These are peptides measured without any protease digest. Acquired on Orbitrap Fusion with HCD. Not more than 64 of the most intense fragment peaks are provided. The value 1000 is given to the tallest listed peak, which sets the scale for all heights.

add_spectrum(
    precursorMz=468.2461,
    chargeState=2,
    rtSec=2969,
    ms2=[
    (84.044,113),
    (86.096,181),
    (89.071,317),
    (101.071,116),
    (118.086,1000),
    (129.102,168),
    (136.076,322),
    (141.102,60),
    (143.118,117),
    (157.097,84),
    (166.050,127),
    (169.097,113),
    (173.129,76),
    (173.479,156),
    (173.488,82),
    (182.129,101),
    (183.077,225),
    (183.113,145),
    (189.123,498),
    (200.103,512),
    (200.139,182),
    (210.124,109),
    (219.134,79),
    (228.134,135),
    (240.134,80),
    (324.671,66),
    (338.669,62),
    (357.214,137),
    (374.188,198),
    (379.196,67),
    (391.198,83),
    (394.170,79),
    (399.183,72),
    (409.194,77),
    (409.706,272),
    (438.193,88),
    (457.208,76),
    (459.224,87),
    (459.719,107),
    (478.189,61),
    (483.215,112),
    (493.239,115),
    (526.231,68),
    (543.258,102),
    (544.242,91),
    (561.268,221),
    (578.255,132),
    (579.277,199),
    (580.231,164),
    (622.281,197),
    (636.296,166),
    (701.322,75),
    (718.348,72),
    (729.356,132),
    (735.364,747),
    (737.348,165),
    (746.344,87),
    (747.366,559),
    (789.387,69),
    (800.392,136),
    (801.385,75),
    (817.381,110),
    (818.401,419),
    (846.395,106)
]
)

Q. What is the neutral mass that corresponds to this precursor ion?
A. By the relation M = (m/z − 1.00728) × 2, M is 934.478 Da.

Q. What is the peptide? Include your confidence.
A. QVYTSPAAV 0.99

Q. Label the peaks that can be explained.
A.
y1 118.09
y2 189.12
y4 357.21
b2 228.13
b3 391.20
b5 579.28
b7 747.37
b8 818.40
b2-18 210.12
b5-18 561.27
b7-18 729.36
b8-18 800.39
b8-17 801.39
a1 101.07
a2 200.14
internal PAA 240.13
imm(Q-17) 84.04
imm(Y) 136.08

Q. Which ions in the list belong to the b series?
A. b2, b3, b5, b7 and b8.

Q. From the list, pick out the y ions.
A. y1, y2 and y4.

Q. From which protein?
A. Probable E3 ubiquitin-protein ligase DTX2 (DTX2, Q86UW9), residues 11 to 19.